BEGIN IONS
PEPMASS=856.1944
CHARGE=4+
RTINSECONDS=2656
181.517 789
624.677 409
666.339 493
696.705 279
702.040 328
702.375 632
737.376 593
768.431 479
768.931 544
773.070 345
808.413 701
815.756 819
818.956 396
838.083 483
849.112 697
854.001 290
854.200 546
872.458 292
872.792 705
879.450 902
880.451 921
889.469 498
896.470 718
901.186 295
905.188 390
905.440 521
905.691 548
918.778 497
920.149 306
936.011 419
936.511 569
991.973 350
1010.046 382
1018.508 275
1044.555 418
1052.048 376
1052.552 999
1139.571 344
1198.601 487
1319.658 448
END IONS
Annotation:
666.339,y6
737.376,y7
808.413,y8
879.450,y9
1052.552,b19++
702.040,b19+++
702.375,b19+++ M+1
880.451,y9 M+1
First choice: GLMLQLVRPRPGTDTPHFSPDQVAAAAAFMAR
Match confidence: low
Close rivals: none
Precursor neutral mass: 3420.748 Da

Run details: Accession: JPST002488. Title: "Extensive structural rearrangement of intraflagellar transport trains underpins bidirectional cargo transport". Taxonomy: Chlamydomonas reinhardtii. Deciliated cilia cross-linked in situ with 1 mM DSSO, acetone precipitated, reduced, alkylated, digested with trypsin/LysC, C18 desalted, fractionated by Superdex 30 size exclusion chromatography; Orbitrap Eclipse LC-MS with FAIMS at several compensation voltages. Sample details: strain: CC-4422 (dhc1b-3, mt+); genotype: dhc1b-3 temperature-sensitive dynein-2 heavy chain mutant; material: cilia; treatment: 34 °C for 10 hours, in situ DSSO cross-linking; medium: Tris-acetate-phosphate (TAP); extract: DSSO cross-linked peptides, size exclusion chromatography fraction; fraction: SEC B2. Digest: trypsin. The peptides were measured on Orbitrap Eclipse.